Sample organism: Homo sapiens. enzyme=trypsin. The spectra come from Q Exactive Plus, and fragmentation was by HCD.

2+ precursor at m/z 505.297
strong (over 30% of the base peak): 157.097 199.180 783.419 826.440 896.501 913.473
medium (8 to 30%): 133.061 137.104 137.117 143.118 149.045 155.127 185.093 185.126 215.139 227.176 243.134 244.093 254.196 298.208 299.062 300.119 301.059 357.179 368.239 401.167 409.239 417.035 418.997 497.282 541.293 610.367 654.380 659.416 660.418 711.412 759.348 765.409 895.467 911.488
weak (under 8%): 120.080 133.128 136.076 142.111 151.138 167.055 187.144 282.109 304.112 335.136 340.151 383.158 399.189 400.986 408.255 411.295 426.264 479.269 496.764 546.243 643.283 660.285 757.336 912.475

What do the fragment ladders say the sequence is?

Precursor at m/z 505.297 and 2+, hence neutral mass 1008.579 Da.

y series, read from the C-terminus, beginning at water plus a proton (19.018):
y1 151.138: +132.120 = K(+4.03)
y2 298.208: +147.070 = F
y3 426.264: +128.056 = Q
y4 541.293: +115.029 = D
y5 654.380: +113.087 = L/I
y6 783.419: +129.039 = E
y7 896.501: +113.082 = L/I
Last y -> MH+ (whole peptide): 113.09 = L/I

This spectrum was matched to ILELDQFK(+4), which has a computed mass of 1008.579 Da. Note that the steps do not separate L from I.

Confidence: 99%
Identified fragments: imm F = 120.080, y1-18 = 133.128, y1 = 151.138, a2 = 199.180, b2 = 227.176, y2 = 298.208, LDQ internal = 357.179, y3-18 = 408.255, y3-17 = 409.239, y3 = 426.264, y4 = 541.293, y5 = 654.380, y6-18 = 765.409, y6 = 783.419, y7 = 896.501